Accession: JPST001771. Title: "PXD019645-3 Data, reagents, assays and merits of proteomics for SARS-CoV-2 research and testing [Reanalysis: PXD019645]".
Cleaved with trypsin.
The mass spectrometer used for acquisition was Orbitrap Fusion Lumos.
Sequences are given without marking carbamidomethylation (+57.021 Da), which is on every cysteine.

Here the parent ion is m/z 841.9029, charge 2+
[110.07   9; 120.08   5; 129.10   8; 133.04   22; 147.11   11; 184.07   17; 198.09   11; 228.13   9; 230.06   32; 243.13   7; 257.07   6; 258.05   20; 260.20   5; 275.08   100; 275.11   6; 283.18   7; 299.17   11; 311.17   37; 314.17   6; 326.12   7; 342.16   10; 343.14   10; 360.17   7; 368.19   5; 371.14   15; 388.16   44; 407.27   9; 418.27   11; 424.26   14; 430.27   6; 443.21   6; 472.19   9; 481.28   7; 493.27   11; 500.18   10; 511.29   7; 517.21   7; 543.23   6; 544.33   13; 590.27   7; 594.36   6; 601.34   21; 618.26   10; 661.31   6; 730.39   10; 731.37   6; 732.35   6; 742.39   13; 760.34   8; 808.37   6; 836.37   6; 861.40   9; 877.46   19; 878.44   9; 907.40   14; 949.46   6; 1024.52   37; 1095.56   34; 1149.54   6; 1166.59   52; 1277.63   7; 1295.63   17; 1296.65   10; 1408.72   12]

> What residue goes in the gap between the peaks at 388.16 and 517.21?
Here the gap is 129.05, a match for glutamate (E) with its residue mass of 129.04.

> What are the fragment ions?
ion	m/z
y1	147.11
y2	260.20
y3	407.27
y4	544.33
y5	601.34
y6	730.39
y7	877.46
y8	1024.52
y9	1095.56
y10	1166.59
y11	1295.63
y12	1408.72
b2	275.08
b3	388.16
b4	517.21
y1-H2O	129.10
y11-H2O	1277.63
b2-H2O	257.07
b2-NH3	258.05
b3-NH3	371.14
b4-NH3	500.18
b13-NH3++	760.34
a1	133.04
a3	360.17
internal NL	228.13
internal LE	243.13
internal LEA	314.17
internal GHF	342.16
immonium H	110.07
immonium F	120.08

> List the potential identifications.
CNLEAAFFEGHFLK
Estimated confidence: 99%

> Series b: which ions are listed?
b2, b3 and b4.

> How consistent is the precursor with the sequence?
Error in ppm: -0.6 (calculated m/z 841.9034).